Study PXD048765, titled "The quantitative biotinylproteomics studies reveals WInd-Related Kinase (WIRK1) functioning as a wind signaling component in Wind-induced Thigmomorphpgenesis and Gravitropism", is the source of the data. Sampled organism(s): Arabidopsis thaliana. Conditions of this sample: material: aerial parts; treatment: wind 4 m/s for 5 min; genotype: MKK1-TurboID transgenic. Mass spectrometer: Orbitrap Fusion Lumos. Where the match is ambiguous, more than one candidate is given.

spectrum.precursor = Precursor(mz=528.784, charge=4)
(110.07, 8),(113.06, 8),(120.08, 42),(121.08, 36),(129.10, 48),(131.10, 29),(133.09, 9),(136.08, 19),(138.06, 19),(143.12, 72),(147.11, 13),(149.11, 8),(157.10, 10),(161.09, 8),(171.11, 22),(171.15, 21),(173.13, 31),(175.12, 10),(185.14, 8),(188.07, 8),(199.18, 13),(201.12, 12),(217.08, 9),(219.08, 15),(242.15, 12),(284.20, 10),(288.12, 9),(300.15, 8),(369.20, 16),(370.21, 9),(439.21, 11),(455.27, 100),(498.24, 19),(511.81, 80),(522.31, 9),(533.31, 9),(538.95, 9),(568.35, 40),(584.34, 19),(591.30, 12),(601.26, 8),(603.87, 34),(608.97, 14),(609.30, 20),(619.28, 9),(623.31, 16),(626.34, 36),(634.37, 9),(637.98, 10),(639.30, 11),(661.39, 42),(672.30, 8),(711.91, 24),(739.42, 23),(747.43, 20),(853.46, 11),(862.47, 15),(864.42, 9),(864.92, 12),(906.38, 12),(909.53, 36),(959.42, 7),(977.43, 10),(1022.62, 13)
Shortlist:
- GIAM(+15.99)TEATDALIGLIKEHGR, probability 0.99
Modified residues: oxidation on M4
Matched intensity: 59%
Source protein: 4-hydroxy-3-methylbut-2-en-1-yl diphosphate synthase (ferredoxin), chloroplastic (ISPG, F4K0E8)
Protein positions: 713-732
Precursor neutral mass: 2111.107 Da
Order not shown by the fragments: G1-I2, T5-E6, G13-L14, H18-G19
Ion assignments:
(110.07, 8) immonium H,(113.06, 8) ?,(120.08, 42) ?,(121.08, 36) ?,(129.10, 48) ?,(131.10, 29) ?,(133.09, 9) ?,(136.08, 19) ?,(138.06, 19) ?,(143.12, 72) a2,(147.11, 13) ?,(149.11, 8) ?,(157.10, 10) ?,(161.09, 8) ?,(171.11, 22) b2,(171.15, 21) ?,(173.13, 31) ?,(175.12, 10) y1,(185.14, 8) ?,(188.07, 8) ?,(199.18, 13) ?,(201.12, 12) ?,(217.08, 9) int(TD),(219.08, 15) int(AM(+15.99)),(242.15, 12) b3,(284.20, 10) int(LIG),(288.12, 9) int(ATD),(300.15, 8) int(DAL),(369.20, 16) y3,(370.21, 9) y6^2,(439.21, 11) ?,(455.27, 100) y8^2,(498.24, 19) y4,(511.81, 80) y9^2,(522.31, 9) ?,(533.31, 9) ?,(538.95, 9) ?,(568.35, 40) y10^2,(584.34, 19) ?,(591.30, 12) ?,(601.26, 8) b6-H2O,(603.87, 34) y11^2,(608.97, 14) ?,(609.30, 20) ?,(619.28, 9) b6,(623.31, 16) ?,(626.34, 36) y5,(634.37, 9) ?,(637.98, 10) ?,(639.30, 11) ?,(661.39, 42) y12^2,(672.30, 8) b7-H2O,(711.91, 24) y13^2,(739.42, 23) y6,(747.43, 20) y14^2,(853.46, 11) y16-H2O^2,(862.47, 15) y16^2,(864.42, 9) ?,(864.92, 12) ?,(906.38, 12) b9,(909.53, 36) y8,(959.42, 7) b10-H2O,(977.43, 10) b10,(1022.62, 13) y9